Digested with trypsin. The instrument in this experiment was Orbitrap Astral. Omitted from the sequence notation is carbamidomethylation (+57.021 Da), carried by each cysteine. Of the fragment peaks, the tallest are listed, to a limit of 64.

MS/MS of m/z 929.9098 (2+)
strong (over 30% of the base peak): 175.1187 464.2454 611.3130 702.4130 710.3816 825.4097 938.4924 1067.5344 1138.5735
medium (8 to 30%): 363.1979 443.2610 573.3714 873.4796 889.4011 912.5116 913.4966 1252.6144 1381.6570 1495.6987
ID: TDM(ox)GGENAEIDVFTSTR
Est. probability: 0.99
Monoisotopic mass: 1857.8051 Da
Mass error: -0.0 ppm
Fragment ions:
175.12 → y1+
363.20 → y3+
464.25 → y4+
611.31 → y5+
710.38 → y6+
825.41 → y7+
938.49 → y8+
1067.53 → y9+
1138.57 → y10+
1252.61 → y11+
1381.66 → y12+
1495.70 → y14+